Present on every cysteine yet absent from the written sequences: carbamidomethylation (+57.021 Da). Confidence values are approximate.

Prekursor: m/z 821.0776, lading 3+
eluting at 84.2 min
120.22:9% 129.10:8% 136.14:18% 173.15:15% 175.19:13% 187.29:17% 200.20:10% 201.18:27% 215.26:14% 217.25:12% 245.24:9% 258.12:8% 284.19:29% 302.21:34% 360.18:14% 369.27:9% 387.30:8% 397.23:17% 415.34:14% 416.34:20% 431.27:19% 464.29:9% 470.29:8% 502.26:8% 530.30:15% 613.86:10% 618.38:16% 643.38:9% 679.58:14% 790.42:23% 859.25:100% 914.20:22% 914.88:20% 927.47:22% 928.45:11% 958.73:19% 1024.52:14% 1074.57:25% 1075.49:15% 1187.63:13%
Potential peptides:
1. AETLMAQPFDAVIFHGDSDKLR 99%
Modifications: none; Chemical formula: C109H169N29O34S; Monoisotopic mass: 2460.2107 Da; Explained intensity: 65%; Bonds covered: 13 of 21; Stretches of unproven order: A1-E2, A6-Q7, P8-D10, A11-V12, G16-D17, S18-D19, K20-L21
Fragment assignments:
imm F	120.22
a2	173.15
y1	175.19
b2	201.18
b3-H2O	284.19
b3	302.21
a4	387.30
b4-H2O	397.23
b4	415.34
y3	416.34
y8^2	464.29
y5	618.38
y12^2	679.58
y7	790.42
y15^2	859.25
y8	927.47
y8+i	928.45
y17^2	958.73
y9	1074.57
y9+i	1075.49
y10	1187.63

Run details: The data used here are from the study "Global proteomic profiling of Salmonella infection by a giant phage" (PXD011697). Sample from Salmonella phage SPN3US. The sample: material: cells; medium: M9CA medium with glucose. Proteins were proteolysed with trypsin. Measured on Orbitrap Fusion Lumos. The fragment scans are low resolution (about ±0.5 m/z).